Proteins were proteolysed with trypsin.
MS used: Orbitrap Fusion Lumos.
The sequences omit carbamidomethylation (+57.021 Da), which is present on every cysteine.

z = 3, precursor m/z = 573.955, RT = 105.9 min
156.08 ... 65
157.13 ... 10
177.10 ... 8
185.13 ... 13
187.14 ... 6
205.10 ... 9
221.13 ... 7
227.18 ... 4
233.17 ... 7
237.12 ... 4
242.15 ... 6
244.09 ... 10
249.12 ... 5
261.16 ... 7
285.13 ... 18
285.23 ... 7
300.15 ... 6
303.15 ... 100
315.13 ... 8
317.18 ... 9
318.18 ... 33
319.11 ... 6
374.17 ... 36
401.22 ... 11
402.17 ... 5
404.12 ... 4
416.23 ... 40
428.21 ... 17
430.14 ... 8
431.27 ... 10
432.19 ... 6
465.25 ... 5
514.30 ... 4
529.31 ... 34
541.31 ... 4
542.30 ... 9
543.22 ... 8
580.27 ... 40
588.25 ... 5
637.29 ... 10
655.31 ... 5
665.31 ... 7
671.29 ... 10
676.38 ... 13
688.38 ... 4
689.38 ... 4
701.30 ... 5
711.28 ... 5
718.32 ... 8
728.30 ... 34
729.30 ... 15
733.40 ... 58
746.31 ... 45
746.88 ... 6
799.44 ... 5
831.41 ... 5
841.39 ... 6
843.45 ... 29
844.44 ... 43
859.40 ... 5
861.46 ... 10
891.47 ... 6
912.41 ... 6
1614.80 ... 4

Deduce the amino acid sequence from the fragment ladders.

The precursor appears at m/z 573.955 with charge 3+; its neutral mass is 1718.843 Da.

y ions, from the C-terminus, starting at water plus a proton (19.018):
y1 156.08: +137.06 = H
y2 303.15: +147.07 = F
y3 416.23: +113.08 = L/I
y4 529.31: +113.08 = L/I
y5 676.38: +147.07 = F
y6 733.40: +57.02 = G
y7 861.46: +128.06 = Q
Mass difference, last y ion to MH+: 858.39 = a stretch of undetermined residues

b series | from N-terminus | start H+ (1.007):
b2 185.13: +184.12 = possibly A + L/I
b3 300.15: +115.02 = D
b4 428.21: +128.06 = Q
b5 588.25: +160.04 = C(+57.02)
b7 746.31: +158.06 = possibly A + S, or G + T
b8 859.40: +113.09 = L/I

Result: {184.12}DQC{158.06}LQGFLLFH, incomplete where a mass is shown. Leu and Ile weigh the same, so both are written L.

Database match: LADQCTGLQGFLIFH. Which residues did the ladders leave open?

184.12 = LA (calculated 184.121)
158.06 = TG (calculated 158.069)
Total: 1718.845 Da calculated, 1718.843 Da from the precursor.

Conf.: high, 99%
Annotation: 156.08 (y1); 157.13 (a2); 177.10 (int. GF-CO); 185.13 (b2); 205.10 (int. GF); 227.18 (int. LI); 233.17 (int. FL-CO); 242.15 (int. LQ); 244.09 (int. DQ); 261.16 (int. FL); 285.13 (y2-H2O); 300.15 (b3); 303.15 (y2); 315.13 (int. ADQ); 318.18 (int. GFL); 319.11 (int. CTG); 404.12 (int. DQC); 416.23 (y3); 428.21 (b4); 431.27 (int. GFLI); 432.19 (int. CTGL); 529.31 (y4); 588.25 (b5); 671.29 (b6-H2O); 676.38 (y5); 718.32 (a7); 728.30 (b7-H2O); 733.40 (y6); 746.31 (b7); 831.41 (a8); 841.39 (b8-H2O); 844.44 (y7-NH3); 859.40 (b8); 861.46 (y7)